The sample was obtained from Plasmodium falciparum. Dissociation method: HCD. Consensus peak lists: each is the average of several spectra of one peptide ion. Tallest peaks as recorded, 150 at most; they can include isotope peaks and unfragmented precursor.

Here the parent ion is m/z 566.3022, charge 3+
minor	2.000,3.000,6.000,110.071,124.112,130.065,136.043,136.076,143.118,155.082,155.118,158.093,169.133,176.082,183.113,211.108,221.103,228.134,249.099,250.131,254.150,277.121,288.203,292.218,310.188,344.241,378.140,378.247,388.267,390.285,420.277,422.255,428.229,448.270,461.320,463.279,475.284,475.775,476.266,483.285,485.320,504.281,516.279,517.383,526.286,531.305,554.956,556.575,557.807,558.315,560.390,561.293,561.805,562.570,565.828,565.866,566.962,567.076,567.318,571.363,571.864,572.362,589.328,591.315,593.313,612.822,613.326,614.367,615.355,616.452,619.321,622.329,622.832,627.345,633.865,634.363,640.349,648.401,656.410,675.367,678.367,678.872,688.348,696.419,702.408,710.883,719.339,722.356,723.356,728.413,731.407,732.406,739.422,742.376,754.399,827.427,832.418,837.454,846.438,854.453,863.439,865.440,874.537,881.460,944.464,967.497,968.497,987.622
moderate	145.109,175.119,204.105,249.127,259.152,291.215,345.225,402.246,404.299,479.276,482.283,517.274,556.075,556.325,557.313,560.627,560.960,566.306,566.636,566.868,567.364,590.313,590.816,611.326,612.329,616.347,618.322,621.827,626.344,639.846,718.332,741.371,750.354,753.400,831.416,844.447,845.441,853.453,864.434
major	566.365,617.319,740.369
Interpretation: [iTRAQ4plex]-NLMNLNIEEHGLR 0.99
Mods: an iTRAQ 4-plex tag on the N-terminus | Chemical formula: C69[13C]3H121N22[15N]O22S | Matched intensity: 40%
Annotation: 110.071 imm. H, 145.109 cleaved tag, 158.093 y(1)-17, 175.119 y(1), 228.134 int. NL, 259.152 b(1), 288.203 y(2), 344.241 a(2), 345.225 y(3), 475.284 a(3), 482.283 y(4), 483.285 y(4)+i, 560.627 p-17^3, 560.960 p-17^3+i, 561.293 p-17^3+2i, 566.306 p^3, 566.636 p^3+i, 566.962 p^3+2i, 589.328 a(4), 593.313 y(5)-18, 611.326 y(5), 612.329 y(5)+i, 613.326 y(5)+2i, 617.319 b(4), 618.322 b(4)+i, 619.321 b(4)+2i, 722.356 y(6)-18, 723.356 y(6)-18+i, 740.369 y(6), 741.371 y(6)+i, 742.376 y(6)+2i, 827.427 b(6)-17, 844.447 b(6), 845.441 b(6)+i, 846.438 b(6)+2i, 853.453 y(7), 854.453 y(7)+i, 967.497 y(8), 968.497 y(8)+i